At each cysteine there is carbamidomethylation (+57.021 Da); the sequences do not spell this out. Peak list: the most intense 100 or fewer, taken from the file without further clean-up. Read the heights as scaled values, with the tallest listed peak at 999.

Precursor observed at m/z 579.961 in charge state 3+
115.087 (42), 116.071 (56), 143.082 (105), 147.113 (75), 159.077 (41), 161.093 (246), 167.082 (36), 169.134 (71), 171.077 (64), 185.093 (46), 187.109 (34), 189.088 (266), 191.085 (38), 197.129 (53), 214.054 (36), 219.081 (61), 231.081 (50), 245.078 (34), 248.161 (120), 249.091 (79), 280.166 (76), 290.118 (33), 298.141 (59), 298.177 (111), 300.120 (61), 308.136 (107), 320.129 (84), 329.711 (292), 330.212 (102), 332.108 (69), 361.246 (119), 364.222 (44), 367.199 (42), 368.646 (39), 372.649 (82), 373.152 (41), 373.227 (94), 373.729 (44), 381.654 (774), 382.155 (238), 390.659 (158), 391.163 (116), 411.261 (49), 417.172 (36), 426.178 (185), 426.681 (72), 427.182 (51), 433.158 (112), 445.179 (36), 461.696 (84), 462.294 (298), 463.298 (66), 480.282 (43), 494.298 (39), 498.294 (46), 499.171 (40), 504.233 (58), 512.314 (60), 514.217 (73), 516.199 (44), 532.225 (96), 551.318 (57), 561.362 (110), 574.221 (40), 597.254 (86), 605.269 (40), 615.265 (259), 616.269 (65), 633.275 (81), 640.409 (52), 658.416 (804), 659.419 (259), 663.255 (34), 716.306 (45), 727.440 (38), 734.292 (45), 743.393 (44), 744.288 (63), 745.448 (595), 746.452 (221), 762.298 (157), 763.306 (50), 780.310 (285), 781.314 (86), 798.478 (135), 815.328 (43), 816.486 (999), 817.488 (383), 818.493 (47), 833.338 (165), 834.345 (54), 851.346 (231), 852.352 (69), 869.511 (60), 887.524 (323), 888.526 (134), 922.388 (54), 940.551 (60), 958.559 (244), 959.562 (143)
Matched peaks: y1 = 147.113, y2 = 248.161, y3 = 361.246, y4 = 462.294, y5 = 561.362, y6 = 658.416, y6++ = 329.711, y7 = 745.448, y7++ = 373.227, y8 = 816.486, y9 = 887.524, y10 = 958.559, b2 = 189.088, b4 = 433.158, b5 = 532.225, b6 = 633.275, b7 = 780.310, b8 = 851.346, b9 = 922.388, y2-NH3++ = 116.071, y6-H2O = 640.409, y7-H2O = 727.440, y7-H2O++ = 364.222, y8-H2O = 798.478, y9-H2O = 869.511, y10-H2O = 940.551, b2-H2O = 171.077, b3-H2O = 300.120, b5-H2O = 514.217, b6-H2O = 615.265, b7-H2O = 762.298, b8-H2O = 833.338, a2 = 161.093, a5 = 504.233, internal AA-CO = 115.087, internal AA = 143.082, internal AS = 159.077, internal SP-H2O = 167.082, internal PV-CO = 169.134, internal SP = 185.093, internal M[Oxidation]A-CO = 191.085, internal PV = 197.129, internal M[Oxidation]A = 219.081, internal TM[Oxidation]-H2O = 231.081, internal ED = 245.078, internal TM[Oxidation] = 249.091, internal PVT-H2O = 280.166, internal M[Oxidation]AA = 290.118, internal PVT = 298.177, internal TM[Oxidation]A = 320.129, internal SED = 332.108, internal TM[Oxidation]AA = 391.163, internal PVTL = 411.261, internal PVTLT = 512.314, y6++ isotope = 330.212, y7++ isotope = 373.729, y4 isotope = 463.298, b6-H2O isotope = 616.269, y6 isotope = 659.419, y7 isotope = 746.452, b7-H2O isotope = 763.306, b7 isotope = 781.314, y8 isotope = 817.488, y8 2nd isotope = 818.493, b8-H2O isotope = 834.345, b8 isotope = 852.352, y9 isotope = 888.526, y10 isotope = 959.562
Plausible peptides:
* TSEDVTM[Oxidation]AAASPVTLTK (confidence 99%)
Formula: C72H124N18O29S
Calculated mass: 1736.8502 Da
Matched intensity: 78%
Backbone bonds with an ion: 14 of 16
Protein's organism: Homo sapiens
Measured neutral mass: 1736.861 Da
Order not shown by the fragments: T1-S2, E3-D4

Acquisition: Origin (species): Homo sapiens. Proteolysis: trypsin. The method of fragmentation was HCD.